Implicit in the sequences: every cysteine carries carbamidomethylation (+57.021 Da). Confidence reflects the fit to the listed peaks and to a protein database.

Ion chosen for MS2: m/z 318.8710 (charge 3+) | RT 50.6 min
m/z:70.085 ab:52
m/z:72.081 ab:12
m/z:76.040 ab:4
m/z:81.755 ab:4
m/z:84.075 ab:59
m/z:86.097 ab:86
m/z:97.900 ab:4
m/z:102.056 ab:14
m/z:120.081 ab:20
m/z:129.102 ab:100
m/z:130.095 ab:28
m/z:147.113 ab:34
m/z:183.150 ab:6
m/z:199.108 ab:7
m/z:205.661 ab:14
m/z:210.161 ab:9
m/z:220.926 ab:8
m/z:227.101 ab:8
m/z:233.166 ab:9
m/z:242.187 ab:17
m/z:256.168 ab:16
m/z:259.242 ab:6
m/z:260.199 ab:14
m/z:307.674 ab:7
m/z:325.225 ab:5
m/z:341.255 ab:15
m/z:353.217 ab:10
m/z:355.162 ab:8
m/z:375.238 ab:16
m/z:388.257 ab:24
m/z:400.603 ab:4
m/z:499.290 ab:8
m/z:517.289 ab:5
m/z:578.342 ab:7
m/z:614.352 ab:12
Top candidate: LKVPEGALK, 99%
PTMs: none
Molecular formula: C44H79N11O12
Theoretical neutral mass: 953.5910 Da
Matched intensity: 54%
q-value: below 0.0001
From protein: Sugar ABC transporter, ATP-binding protein (SPD_1409, A0A0H2ZMS4)
Protein positions: 270-278
Organism: Streptococcus pneumoniae
Measured neutral mass: 953.591 Da
Annotation:
m/z:70.085 ab:52 ion:none
m/z:72.081 ab:12 ion:Imm-V
m/z:76.040 ab:4 ion:none
m/z:81.755 ab:4 ion:none
m/z:84.075 ab:59 ion:none
m/z:86.097 ab:86 ion:Imm-L/I
m/z:97.900 ab:4 ion:none
m/z:102.056 ab:14 ion:Imm-E
m/z:120.081 ab:20 ion:none
m/z:129.102 ab:100 ion:y1-H2O
m/z:130.095 ab:28 ion:none
m/z:147.113 ab:34 ion:y1
m/z:183.150 ab:6 ion:none
m/z:199.108 ab:7 ion:none
m/z:205.661 ab:14 ion:none
m/z:210.161 ab:9 ion:none
m/z:220.926 ab:8 ion:none
m/z:227.101 ab:8 ion:none
m/z:233.166 ab:9 ion:none
m/z:242.187 ab:17 ion:b2
m/z:256.168 ab:16 ion:none
m/z:259.242 ab:6 ion:none
m/z:260.199 ab:14 ion:y2
m/z:307.674 ab:7 ion:none
m/z:325.225 ab:5 ion:int(KVP)
m/z:341.255 ab:15 ion:b3
m/z:353.217 ab:10 ion:none
m/z:355.162 ab:8 ion:int(PEGA)
m/z:375.238 ab:16 ion:none
m/z:388.257 ab:24 ion:y4
m/z:400.603 ab:4 ion:none
m/z:499.290 ab:8 ion:y5-H2O
m/z:517.289 ab:5 ion:none
m/z:578.342 ab:7 ion:none
m/z:614.352 ab:12 ion:y6

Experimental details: Organisms in this study: Streptococcus pneumoniae TIGR4 and Streptococcus pneumoniae D39. Conditions of this sample: strain: TIGR4; genotype: wild type; material: cell lysate; extract: size-exclusion fractions 4-5, >10 kDa, SDS-PAGE band. The protein sample was treated with trypsin for digestion. Instrument used: Q Exactive HF.